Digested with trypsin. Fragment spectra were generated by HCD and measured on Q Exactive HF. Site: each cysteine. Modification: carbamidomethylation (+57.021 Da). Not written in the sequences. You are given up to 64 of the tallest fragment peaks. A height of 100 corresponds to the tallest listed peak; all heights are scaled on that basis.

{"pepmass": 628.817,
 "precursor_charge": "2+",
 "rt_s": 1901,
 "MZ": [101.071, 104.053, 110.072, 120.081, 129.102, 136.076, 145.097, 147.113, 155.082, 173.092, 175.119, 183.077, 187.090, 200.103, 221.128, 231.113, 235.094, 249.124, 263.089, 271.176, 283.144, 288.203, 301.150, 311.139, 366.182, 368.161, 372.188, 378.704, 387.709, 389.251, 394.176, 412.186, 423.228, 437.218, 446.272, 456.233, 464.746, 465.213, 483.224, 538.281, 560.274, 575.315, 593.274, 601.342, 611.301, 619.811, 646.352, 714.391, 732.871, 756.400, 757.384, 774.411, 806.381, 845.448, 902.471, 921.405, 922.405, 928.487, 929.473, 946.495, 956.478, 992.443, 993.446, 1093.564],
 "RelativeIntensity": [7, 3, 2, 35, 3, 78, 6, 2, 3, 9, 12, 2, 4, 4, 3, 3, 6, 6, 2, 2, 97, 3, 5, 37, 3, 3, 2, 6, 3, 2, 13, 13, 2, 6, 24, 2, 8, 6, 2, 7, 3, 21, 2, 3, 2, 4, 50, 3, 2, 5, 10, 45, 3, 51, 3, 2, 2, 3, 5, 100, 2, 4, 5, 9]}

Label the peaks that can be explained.
175.12,y1 +R
288.20,y2 +L
389.25,y3 +T
446.27,y4 +G
575.32,y5 +E
646.35,y6 +A
774.41,y7 +Q
387.71,y7^2
845.45,y8 +A
423.23,y8^2
946.50,y9 +T
1093.56,y10 +F
311.14,b2 +YF
412.19,b3 +T
483.22,b4 +A
271.18,y2-NH3
756.40,y7-H2O
757.38,y7-NH3
378.70,y7-H2O^2
928.49,y9-H2O
929.47,y9-NH3
464.75,y9-H2O^2
538.28,y10-H2O^2
394.18,b3-H2O
465.21,b4-H2O
593.27,b5-H2O
283.14,a2
619.81,parent-H2O^2
145.10,TA-CO internal
155.08,TA-H2O internal
173.09,TA internal
200.10,AQ internal
221.13,FT-CO internal
231.11,FT-H2O internal
249.12,FT internal
301.15,TAQ internal
372.19,TAQA internal
101.07,imm(Q)
120.08,imm(F)
136.08,imm(Y)

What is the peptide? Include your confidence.
YFTAQAEGTLR [firm, 99%]